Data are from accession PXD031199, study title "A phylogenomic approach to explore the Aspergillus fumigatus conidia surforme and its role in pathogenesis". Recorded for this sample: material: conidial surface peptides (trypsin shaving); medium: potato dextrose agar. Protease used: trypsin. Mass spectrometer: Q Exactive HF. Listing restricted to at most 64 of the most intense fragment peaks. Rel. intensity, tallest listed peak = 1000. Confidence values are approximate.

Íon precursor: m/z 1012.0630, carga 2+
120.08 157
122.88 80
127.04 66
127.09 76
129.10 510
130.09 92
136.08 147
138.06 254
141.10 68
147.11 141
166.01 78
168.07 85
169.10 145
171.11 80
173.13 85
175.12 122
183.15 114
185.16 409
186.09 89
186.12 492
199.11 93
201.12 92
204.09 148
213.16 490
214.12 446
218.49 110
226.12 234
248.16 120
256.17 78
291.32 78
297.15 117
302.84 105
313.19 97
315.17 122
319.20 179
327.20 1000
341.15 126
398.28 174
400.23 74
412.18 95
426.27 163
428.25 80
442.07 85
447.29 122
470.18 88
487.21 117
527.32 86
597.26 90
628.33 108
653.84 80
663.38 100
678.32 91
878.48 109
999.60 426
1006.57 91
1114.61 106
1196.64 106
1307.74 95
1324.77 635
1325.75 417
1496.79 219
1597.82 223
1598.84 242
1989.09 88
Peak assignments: 147.11 -> y1 +K; 248.16 -> y2 +T; 319.20 -> y3 +A; 447.29 -> y4 +K; 999.60 -> y9; 1114.61 -> y10 +D; 1324.77 -> y12 +PI; 1496.79 -> y14 +GD; 213.16 -> b2 +IV; 327.20 -> b3 +N; 426.27 -> b4 +V; 527.32 -> b5 +T; 129.10 -> y1-H2O; 130.09 -> y1-NH3; 1307.74 -> y12-NH3; 185.16 -> a2; 398.28 -> a4; 297.15 -> internal NVT-H2O; 313.19 -> internal VNV; 315.17 -> internal NVT
Matches:
1) IVNVTGDPIDERGPIKATK, probability 0.99
Modified residues: none
Elemental formula: C88H151N25O29
Monoisotopic mass: 2022.1110 Da
Precursor error: +0.2 ppm
Bonds covered: 11 of 18